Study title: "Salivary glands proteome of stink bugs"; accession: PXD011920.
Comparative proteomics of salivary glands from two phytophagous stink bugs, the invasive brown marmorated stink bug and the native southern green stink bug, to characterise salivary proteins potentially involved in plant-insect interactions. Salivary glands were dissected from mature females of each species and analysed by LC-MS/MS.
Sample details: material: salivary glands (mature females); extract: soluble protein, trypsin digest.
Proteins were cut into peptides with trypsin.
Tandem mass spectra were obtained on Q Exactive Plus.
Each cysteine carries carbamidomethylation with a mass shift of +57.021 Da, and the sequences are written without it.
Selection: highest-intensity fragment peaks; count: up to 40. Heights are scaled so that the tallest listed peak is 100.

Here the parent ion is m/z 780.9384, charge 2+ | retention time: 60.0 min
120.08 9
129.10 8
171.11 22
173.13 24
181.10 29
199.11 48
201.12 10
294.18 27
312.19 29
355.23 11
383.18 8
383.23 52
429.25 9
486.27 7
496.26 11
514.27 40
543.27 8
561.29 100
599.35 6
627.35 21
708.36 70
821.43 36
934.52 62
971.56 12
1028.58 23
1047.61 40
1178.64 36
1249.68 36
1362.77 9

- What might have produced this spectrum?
  1. PTLAMILLFPTSEK (0.99)

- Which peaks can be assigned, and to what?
  561.29 y5, 708.36 y6, 821.43 y7, 934.52 y8, 1047.61 y9, 1178.64 y10, 1249.68 y11, 1362.77 y12, 199.11 b2, 312.19 b3, 383.23 b4, 514.27 b5, 627.35 b6, 129.10 y1-18, 543.27 y5-18, 181.10 b2-18, 294.18 b3-18, 496.26 b5-18, 171.11 a2, 355.23 a4, 486.27 a5, 429.25 internal-LAMI, 120.08 imm F

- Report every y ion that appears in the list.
  y5, y6, y7, y8, y9, y10, y11 and y12.